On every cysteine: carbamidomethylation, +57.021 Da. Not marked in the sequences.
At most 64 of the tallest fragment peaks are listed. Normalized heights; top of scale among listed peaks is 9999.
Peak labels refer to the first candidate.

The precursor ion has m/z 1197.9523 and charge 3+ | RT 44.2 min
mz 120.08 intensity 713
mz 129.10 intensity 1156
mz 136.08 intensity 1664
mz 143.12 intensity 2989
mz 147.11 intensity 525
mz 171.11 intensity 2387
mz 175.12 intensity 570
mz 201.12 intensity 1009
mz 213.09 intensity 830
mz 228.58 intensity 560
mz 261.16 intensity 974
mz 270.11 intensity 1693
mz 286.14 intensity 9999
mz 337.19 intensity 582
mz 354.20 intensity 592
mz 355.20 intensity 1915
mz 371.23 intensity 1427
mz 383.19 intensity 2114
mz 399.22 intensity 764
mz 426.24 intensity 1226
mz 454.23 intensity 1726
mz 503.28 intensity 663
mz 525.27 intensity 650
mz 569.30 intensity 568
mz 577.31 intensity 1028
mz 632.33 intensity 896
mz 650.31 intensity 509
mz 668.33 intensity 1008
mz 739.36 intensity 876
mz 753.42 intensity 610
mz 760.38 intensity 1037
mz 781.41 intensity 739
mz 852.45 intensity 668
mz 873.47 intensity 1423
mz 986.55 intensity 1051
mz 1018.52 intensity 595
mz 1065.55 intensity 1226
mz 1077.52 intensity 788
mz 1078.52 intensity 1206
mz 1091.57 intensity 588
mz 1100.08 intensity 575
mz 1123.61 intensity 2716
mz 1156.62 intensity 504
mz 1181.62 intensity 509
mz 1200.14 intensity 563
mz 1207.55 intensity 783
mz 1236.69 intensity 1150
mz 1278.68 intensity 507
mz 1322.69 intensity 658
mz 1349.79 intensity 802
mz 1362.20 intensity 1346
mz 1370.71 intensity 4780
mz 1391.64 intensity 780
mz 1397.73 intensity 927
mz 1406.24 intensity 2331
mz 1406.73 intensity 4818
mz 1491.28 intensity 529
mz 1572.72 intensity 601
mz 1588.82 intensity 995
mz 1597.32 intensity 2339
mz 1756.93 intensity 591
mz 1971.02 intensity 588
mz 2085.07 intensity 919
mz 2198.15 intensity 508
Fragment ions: y1-H2O 129.10 | immonium Y 136.08 | a2 143.12 | y1 147.11 | b2 171.11 | internal SI 201.12 | internal PD 213.09 | y2 261.16 | internal PDG 270.11 | b3 286.14 | a4 371.23 | internal LPDG 383.19 | b4 399.22 | internal PDGIA 454.23 | y4 503.28 | y5 632.33 | b7-H2O 650.31 | b7 668.33 | a8 753.42 | y6 760.38 | b8 781.41 | b9 852.45 | y7 873.47 | y8 986.55 | b11-H2O 1018.52 | y9 1123.61 | y10 1236.69 | y22 2+ 1278.68 | y11 1349.79 | y24-NH3 2+ 1362.20 | y24 2+ 1370.71 | y25 2+ 1406.24 | y25 2+ M+1 1406.73 | y27 2+ 1491.28 | y29-NH3 2+ 1588.82 | y29 2+ 1597.32 | y16 1971.02 | y17 2085.07 | y18 2198.15
Best candidate: GIDLPDGIAPSSASIINSQNEYLIHLLQELENK
Reliability: 99%
Other possibilities: n/a
Modified residues: none; Theoretical neutral mass: 3590.8468 Da; Error: -3.3 ppm; Bonds covered: 21 of 32; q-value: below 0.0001; Source protein: Centrosomal protein of 290 kDa (CEP290, O15078); Protein positions: 762-794

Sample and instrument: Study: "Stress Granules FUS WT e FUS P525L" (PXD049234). The sample was sourced from Homo sapiens. Digestion protease: trypsin. Acquisition details: instrument Orbitrap Exploris 480, fragmentation HCD.